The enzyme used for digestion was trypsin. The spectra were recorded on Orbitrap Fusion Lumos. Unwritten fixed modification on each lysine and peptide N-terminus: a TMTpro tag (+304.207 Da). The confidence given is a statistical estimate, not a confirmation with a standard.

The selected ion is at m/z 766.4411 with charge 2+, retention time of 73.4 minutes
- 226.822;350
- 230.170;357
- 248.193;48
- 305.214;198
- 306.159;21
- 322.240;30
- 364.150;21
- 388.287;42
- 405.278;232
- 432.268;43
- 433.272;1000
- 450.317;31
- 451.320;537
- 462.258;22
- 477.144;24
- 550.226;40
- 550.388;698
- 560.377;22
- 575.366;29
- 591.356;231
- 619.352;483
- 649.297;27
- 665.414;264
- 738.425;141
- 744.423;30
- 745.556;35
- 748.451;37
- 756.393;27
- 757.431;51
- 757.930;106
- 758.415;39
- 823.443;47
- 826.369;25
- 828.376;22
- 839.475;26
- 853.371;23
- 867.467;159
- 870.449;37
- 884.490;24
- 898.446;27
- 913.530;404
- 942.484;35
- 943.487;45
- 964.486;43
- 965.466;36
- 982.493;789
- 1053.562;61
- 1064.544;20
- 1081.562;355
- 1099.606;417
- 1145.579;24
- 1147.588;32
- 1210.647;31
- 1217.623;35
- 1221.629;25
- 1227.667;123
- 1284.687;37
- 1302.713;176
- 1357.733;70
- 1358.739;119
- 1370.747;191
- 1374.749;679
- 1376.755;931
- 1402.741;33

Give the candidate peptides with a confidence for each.
QWFTDVK
Conf.: 90%
Alternatives: n/a

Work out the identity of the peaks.
433.272 b1, 982.493 b5, 550.388 y2, 451.320 y1, 619.352 b2, 1099.606 y6, 913.530 y5, 1081.562 b6, 665.414 y3, 405.278 a1, 591.356 a2, 305.214 cleaved tag, 867.467 b4, 738.425 a3, 757.930 prec-NH3^2, 1053.562 a6, 757.431 prec-H2O^2, 964.486 b5-H2O, 550.226 int WFTD, 748.451 y4-H2O, 965.466 b5-NH3, 839.475 a4, 364.150 int FTD, 1064.544 b6-NH3

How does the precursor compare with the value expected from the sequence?
The calculated value is m/z 766.4419, and the resulting error is -1.0 ppm.

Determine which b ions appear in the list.
b1, b2, b4, b5 and b6.

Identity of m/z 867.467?
mz=867.467; ion=b4; description=the first 4 residues (QWFT), charge 1+